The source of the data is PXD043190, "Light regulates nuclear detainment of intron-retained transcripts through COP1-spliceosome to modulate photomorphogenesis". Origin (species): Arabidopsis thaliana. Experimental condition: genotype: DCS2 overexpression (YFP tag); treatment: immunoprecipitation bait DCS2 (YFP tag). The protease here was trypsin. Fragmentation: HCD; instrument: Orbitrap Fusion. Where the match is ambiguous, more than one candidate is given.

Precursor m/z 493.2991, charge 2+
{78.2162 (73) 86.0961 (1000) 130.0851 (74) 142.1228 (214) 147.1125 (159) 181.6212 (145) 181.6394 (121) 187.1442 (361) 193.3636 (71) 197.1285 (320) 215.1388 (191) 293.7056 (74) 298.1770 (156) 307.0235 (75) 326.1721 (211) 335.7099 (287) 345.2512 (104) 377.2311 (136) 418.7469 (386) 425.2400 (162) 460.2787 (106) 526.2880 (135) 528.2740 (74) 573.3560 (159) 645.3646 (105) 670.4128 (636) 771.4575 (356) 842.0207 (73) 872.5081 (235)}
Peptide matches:
- ITTPLDVVK [98%]
Chemical formula: C45H80N10O14
Monoisotopic mass: 984.5855 Da
Error: -1.9 ppm
Bond coverage: 7 of 8
Residues the ladder does not order: none
Marked peaks: 86.0961 = Imm-L/I, 130.0851 = y1-NH3+, 147.1125 = y1+, 187.1442 = a2+, 197.1285 = b2-H2O+, 215.1388 = b2+, 298.1770 = b3-H2O+, 326.1721 = internal PLD, 335.7099 = y6++, 345.2512 = y3+, 377.2311 = y7-H2O++, 425.2400 = internal PLDV, 460.2787 = y4+, 573.3560 = y5+, 670.4128 = y6+, 771.4575 = y7+, 872.5081 = y8+